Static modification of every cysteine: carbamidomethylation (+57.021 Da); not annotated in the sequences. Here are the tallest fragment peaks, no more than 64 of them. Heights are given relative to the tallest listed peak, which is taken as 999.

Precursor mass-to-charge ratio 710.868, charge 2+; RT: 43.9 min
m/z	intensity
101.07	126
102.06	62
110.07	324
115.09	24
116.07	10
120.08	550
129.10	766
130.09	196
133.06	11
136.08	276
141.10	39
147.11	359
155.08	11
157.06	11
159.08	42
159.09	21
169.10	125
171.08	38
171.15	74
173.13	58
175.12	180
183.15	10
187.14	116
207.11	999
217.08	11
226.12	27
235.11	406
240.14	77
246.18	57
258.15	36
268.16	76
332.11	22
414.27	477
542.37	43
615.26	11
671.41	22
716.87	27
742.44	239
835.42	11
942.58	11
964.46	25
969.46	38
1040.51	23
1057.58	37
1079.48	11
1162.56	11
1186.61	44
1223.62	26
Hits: {"SFEDSLAEKPAVK": 0.99}
Theoretical neutral mass: 1419.7246 Da; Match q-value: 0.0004; Observed mass: 1419.721 Da; Residues whose order the peaks leave open: S1-F2, S5-L6, P10-A11
Matched peaks:
101.07	126	?
102.06	62	immonium E
110.07	324	?
115.09	24	?
116.07	10	?
120.08	550	immonium F
129.10	766	y1-H2O
130.09	196	y1-NH3
133.06	11	?
136.08	276	?
141.10	39	int. PA-CO
147.11	359	y1
155.08	11	?
157.06	11	?
159.08	42	?
159.09	21	?
169.10	125	int. PA
171.08	38	?
171.15	74	?
173.13	58	?
175.12	180	?
183.15	10	?
187.14	116	?
207.11	999	a2
217.08	11	?
226.12	27	?
235.11	406	b2
240.14	77	int. EK-H2O
246.18	57	y2
258.15	36	int. EK
268.16	76	int. PAV
332.11	22	int. EDS
414.27	477	y4
542.37	43	y5
615.26	11	?
671.41	22	y6
716.87	27	?
742.44	239	y7
835.42	11	?
942.58	11	y9
964.46	25	?
969.46	38	?
1040.51	23	?
1057.58	37	y10
1079.48	11	?
1162.56	11	?
1186.61	44	y11
1223.62	26	?

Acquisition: organism=Arabidopsis thaliana. The study sought candidate interactors of post-Golgi Rab GTPases in Arabidopsis roots. GFP-tagged RAB-A5c, RAB-A2a and RAB-G3f were pulled down with anti-GFP beads from crosslinked microsomes, with untagged wild-type Col-0 plants as control, about three replicates per line. Interactor lists were ranked by comparing the proteomes. Sample conditions: strain: Col-0; material: roots; treatment: naphthyl acetic acid; dose: 5 µM; time: 3 days after treatment (17 days growth); medium: 0.3x Murashige and Skoog, 1% sucrose, liquid; extract: anti-GFP co-immunoprecipitation of crosslinked microsomes. The proteins had been digested by trypsin. Instrument = Q Exactive.